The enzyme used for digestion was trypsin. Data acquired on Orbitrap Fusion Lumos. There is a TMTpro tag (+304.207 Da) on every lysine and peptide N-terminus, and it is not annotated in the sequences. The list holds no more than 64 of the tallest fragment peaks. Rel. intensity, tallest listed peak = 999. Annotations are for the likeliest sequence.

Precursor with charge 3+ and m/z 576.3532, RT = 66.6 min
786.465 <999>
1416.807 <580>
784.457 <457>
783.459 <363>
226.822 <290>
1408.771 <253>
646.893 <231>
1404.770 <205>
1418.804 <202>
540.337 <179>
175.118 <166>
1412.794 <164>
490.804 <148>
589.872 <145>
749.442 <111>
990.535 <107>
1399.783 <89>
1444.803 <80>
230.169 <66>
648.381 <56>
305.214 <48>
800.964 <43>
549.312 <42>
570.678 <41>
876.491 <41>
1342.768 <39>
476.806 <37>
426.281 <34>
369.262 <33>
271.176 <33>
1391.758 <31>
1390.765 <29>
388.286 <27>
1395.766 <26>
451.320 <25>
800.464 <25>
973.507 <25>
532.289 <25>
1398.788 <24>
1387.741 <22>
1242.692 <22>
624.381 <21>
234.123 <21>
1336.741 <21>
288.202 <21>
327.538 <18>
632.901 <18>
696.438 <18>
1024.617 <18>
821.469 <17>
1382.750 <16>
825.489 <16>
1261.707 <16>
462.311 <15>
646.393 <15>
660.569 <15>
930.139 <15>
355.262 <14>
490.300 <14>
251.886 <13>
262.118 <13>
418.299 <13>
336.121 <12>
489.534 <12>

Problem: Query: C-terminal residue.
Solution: R (arginine).

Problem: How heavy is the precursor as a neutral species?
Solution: A neutral mass of 1726.038 Da follows from (m/z − 1.00728) × 3.

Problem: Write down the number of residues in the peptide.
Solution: Residue count: 9.

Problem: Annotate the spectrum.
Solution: 646.893 [b_6(2+)], 540.337 [b_4(2+)], 175.118 [y_1], 490.804 [b_3(2+)], 589.872 [b_5(2+)], 990.535 [y_8], 648.381 [y_5], 305.214 [whole tag], 549.312 [y_4], 570.678 [precursor-NH3(3+)], 876.491 [y_7], 426.281 [b_2(2+)], 369.262 [b_1(2+)], 271.176 [y_2-NH3], 973.507 [y_8-NH3], 532.289 [y_4-NH3], 288.202 [y_2]

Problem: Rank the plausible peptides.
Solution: KNEVVNFLR
Certainty: 0.99